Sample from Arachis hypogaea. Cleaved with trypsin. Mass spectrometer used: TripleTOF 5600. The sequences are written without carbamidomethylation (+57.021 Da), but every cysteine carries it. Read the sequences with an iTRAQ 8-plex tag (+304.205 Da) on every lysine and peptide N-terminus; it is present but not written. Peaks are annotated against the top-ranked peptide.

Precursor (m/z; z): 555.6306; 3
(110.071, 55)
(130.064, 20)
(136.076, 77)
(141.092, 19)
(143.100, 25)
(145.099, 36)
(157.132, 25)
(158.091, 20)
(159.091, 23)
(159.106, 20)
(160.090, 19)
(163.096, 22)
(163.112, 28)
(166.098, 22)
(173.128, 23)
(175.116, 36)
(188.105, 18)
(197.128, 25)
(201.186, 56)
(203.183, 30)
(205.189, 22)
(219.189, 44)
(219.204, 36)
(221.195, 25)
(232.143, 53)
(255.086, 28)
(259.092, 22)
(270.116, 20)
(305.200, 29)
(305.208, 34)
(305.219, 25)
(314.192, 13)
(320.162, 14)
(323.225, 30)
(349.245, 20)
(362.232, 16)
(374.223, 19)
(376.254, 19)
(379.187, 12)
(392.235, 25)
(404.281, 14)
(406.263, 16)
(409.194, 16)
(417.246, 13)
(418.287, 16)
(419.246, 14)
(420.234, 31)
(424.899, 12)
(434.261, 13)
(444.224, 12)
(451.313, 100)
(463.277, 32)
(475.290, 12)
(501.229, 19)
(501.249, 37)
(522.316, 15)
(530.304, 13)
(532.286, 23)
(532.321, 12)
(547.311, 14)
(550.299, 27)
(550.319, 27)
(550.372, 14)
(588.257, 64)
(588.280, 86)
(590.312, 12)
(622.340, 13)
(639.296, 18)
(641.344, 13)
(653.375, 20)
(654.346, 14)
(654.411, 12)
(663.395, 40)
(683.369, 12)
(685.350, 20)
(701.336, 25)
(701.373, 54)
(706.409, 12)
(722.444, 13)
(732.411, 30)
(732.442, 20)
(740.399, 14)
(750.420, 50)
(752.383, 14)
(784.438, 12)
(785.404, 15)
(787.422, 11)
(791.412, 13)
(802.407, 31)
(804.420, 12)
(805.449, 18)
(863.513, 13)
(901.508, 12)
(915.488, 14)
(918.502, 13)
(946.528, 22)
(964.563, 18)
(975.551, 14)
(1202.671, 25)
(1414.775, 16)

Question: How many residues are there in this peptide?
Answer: 14 residues long.

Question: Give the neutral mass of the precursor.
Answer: 1663.870 Da, calculated as (m/z − 1.00728) × 3.

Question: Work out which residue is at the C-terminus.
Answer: It is arginine (R).

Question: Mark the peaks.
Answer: y6+ (588.280) | y2+ (232.143) | b5+ (750.420) | b4+ (663.395) | y5+ (501.249) | y1+ (175.116) | b2+ (463.277) | y8+ (802.407) | b5-H2O+ (732.411) | b3+ (550.319) | y1-NH3+ (158.091) | b7+ (964.563) | b1+ (406.263) | a3+ (522.316) | y9+ (915.488) | b6+ (863.513) | y4+ (444.224)

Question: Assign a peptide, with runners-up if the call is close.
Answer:
- TGSLSLTLSGPDGR	99%